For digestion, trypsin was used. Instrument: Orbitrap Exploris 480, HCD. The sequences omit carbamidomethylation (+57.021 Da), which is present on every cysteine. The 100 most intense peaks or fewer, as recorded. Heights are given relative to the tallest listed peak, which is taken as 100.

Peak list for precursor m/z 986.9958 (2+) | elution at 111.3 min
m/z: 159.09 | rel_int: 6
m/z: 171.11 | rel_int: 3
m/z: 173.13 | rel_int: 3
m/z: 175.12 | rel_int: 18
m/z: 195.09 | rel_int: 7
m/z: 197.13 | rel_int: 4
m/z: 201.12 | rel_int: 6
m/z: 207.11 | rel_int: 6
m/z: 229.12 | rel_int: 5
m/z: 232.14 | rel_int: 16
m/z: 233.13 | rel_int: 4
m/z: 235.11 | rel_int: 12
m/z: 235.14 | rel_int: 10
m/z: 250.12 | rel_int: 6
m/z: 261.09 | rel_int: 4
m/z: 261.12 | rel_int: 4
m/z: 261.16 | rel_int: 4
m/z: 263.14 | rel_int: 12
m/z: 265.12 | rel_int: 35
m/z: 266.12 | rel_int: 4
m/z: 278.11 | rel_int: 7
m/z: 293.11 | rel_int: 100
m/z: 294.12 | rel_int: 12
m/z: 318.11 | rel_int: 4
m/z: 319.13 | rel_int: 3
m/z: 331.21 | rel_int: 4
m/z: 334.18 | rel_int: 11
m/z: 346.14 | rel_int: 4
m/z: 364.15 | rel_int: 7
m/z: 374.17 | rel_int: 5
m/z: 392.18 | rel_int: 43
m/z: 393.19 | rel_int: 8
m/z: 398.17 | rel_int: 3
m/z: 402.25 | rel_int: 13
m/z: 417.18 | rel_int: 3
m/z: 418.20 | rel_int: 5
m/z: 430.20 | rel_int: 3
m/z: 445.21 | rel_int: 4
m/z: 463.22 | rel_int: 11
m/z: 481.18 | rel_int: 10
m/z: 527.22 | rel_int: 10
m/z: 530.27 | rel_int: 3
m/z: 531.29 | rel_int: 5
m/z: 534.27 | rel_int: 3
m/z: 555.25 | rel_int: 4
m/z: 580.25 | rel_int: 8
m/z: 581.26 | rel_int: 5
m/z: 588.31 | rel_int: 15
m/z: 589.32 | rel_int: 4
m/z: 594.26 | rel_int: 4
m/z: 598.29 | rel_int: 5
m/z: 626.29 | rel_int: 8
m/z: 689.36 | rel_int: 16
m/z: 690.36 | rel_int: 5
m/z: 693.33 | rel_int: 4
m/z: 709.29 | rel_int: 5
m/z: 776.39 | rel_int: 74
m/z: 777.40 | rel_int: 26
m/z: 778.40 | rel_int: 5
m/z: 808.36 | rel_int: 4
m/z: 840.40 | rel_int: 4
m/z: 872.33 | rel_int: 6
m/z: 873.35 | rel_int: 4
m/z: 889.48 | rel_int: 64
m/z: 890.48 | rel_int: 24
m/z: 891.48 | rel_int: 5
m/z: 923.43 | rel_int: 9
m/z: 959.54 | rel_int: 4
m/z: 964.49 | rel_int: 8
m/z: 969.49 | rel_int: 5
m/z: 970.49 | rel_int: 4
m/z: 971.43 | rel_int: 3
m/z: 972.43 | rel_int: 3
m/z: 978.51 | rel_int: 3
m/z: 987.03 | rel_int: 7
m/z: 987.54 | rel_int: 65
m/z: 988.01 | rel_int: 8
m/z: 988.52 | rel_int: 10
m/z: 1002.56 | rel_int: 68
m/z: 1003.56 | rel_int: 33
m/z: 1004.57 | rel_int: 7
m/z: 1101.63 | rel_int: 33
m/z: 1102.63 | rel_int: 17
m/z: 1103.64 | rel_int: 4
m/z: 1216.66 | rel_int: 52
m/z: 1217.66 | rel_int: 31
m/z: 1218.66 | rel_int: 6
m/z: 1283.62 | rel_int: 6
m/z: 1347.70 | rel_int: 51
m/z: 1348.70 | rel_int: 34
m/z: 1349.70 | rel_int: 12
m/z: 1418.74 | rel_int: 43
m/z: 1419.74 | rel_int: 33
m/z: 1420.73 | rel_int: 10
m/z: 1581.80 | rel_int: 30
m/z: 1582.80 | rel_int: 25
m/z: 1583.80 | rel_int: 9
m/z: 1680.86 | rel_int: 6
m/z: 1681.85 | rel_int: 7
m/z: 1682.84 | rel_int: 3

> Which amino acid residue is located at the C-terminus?
Arginine, R.

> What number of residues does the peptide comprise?
The peptide is 18 residues long.

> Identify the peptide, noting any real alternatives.
YEVYAMDVLISTGEAVGR
Match confidence: 0.90

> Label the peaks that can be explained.
y1 175.12, y2 232.14, y3 331.21, y4 402.25, y5 531.29, y6 588.31, y7 689.36, y8 776.39, y9 889.48, y10 1002.56, y11 1101.63, y12 1216.66, y13 1347.70, y14 1418.74, y15 1581.80, y16 1680.86, b2 293.11, b3 392.18, b4 555.25, b5 626.29, b8 971.43, b3-H2O 374.17, a2 265.12, a5 598.29, int. AV 171.11, int. IS-CO 173.13, int. IS 201.12, int. YA-CO 207.11, int. EV 229.12, int. YA 235.11, int. VY-CO 235.14, int. VY 263.14, int. AMD 318.11, int. VYA 334.18, int. EVYA 463.22, int. YAMD 481.18, a2 M+1 266.12, b2 M+1 294.12, b3 M+1 393.19, y6 M+1 589.32, y7 M+1 690.36, y8 M+1 777.40, y8 M+2 778.40, y9 M+1 890.48, y9 M+2 891.48, b8 M+1 972.43, y10 M+1 1003.56, y10 M+2 1004.57, y11 M+1 1102.63, y11 M+2 1103.64, y12 M+1 1217.66, y12 M+2 1218.66, y13 M+1 1348.70, y13 M+2 1349.70, y14 M+1 1419.74, y14 M+2 1420.73, y15 M+1 1582.80, y15 M+2 1583.80

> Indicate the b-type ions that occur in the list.
b2, b3, b4, b5 and b8.

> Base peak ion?
The annotation at m/z 293.11 is b2, which stands for the first 2 residues (YE), charge 1+.

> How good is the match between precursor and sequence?
Using the theoretical m/z of 986.9879, one obtains an error of +8.0 ppm.

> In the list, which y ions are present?
y1, y2, y3, y4, y5, y6, y7, y8, y9, y10, y11, y12, y13, y14, y15 and y16.